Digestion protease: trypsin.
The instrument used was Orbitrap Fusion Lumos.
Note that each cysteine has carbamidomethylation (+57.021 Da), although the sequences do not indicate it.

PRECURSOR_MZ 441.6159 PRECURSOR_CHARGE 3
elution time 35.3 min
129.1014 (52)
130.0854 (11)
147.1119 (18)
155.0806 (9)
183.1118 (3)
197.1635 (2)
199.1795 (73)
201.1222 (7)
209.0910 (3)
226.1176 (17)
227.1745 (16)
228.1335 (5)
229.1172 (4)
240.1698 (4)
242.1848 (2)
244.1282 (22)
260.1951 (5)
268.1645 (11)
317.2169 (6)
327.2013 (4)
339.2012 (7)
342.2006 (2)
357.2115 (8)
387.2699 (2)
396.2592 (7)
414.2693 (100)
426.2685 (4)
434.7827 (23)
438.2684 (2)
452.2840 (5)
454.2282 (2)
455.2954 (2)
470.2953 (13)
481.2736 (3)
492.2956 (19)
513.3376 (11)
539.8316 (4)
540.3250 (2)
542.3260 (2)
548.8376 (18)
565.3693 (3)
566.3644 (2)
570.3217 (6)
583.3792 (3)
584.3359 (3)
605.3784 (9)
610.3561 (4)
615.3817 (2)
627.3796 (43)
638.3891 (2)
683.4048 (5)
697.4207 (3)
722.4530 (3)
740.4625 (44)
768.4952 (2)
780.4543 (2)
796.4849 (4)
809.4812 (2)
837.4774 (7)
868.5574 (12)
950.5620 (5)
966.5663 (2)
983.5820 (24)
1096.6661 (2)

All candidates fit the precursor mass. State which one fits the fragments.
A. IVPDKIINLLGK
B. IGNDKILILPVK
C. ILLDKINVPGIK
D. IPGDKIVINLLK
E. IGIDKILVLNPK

Selected: C, ILLDKINVPGIK. Matched ions (b and y): 3 for A, 2 for B, 16 for C, 5 for D and 2 for E.

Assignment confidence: very strong
Peak labels: 129.1014 is y1-H2O | 130.0854 is y1-NH3 | 147.1119 is y1 | 155.0806 is PG internal | 199.1795 is a2 | 201.1222 is LD-CO internal | 227.1745 is b2 | 228.1335 is IN internal | 229.1172 is LD internal | 242.1848 is y2-H2O | 244.1282 is DK internal | 260.1951 is y2 | 268.1645 is PGI internal | 317.2169 is y3 | 327.2013 is INV internal | 342.2006 is LLD internal | 357.2115 is LDK internal | 396.2592 is y4-H2O | 414.2693 is y4 | 426.2685 is y8-NH3++ | 434.7827 is y8++ | 455.2954 is KINV internal | 470.2953 is LLDK internal | 492.2956 is y9++ | 513.3376 is y5 | 539.8316 is y10-H2O++ | 540.3250 is y10-NH3++ | 548.8376 is y10++ | 565.3693 is b5-H2O | 583.3792 is b5 | 605.3784 is y11++ | 610.3561 is y6-NH3 | 627.3796 is y6 | 740.4625 is y7 | 868.5574 is y8 | 966.5663 is y9-NH3 | 983.5820 is y9 | 1096.6661 is y10